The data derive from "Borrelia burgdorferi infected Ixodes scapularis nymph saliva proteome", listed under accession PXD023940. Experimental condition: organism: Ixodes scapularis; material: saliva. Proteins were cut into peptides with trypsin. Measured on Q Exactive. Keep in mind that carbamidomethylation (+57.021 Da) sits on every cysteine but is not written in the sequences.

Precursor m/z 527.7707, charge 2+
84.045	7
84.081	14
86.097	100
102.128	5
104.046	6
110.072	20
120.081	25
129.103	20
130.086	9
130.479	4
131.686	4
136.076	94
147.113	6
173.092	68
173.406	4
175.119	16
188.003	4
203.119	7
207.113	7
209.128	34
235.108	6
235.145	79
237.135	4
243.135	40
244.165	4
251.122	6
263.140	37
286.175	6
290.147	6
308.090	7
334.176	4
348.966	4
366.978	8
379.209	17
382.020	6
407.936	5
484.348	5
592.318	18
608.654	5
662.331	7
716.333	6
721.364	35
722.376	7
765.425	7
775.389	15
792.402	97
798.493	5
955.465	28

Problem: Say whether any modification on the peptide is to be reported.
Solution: None.

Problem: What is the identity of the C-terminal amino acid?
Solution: Arginine (R)

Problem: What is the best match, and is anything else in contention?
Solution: VYAENVFGR
ID confidence: 99%

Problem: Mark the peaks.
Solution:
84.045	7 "Imm-E-H2O"
84.081	14 "none"
86.097	100 "none"
102.128	5 "none"
104.046	6 "none"
110.072	20 "none"
120.081	25 "Imm-F"
129.103	20 "none"
130.086	9 "none"
130.479	4 "none"
131.686	4 "none"
136.076	94 "Imm-Y"
147.113	6 "none"
173.092	68 "none"
173.406	4 "none"
175.119	16 "y_1"
188.003	4 "none"
203.119	7 "none"
207.113	7 "int. YA-CO"
209.128	34 "none"
235.108	6 "int. YA"
235.145	79 "a_2"
237.135	4 "none"
243.135	40 "none"
244.165	4 "none"
251.122	6 "none"
263.140	37 "b_2"
286.175	6 "none"
290.147	6 "none"
308.090	7 "none"
334.176	4 "b_3"
348.966	4 "none"
366.978	8 "none"
379.209	17 "y_3"
382.020	6 "none"
407.936	5 "none"
484.348	5 "none"
592.318	18 "y_5"
608.654	5 "none"
662.331	7 "none"
716.333	6 "none"
721.364	35 "y_6"
722.376	7 "none"
765.425	7 "none"
775.389	15 "none"
792.402	97 "y_7"
798.493	5 "none"
955.465	28 "y_8"

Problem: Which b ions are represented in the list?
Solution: b2 and b3.

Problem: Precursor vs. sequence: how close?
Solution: Theory gives m/z 527.7694; the error is then +2.4 ppm.

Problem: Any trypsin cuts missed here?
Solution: There are none.

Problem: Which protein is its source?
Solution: Putative serine/threonine protein kinase (A0A4D5RZT7, Ixodes scapularis), residues 3294 to 3302.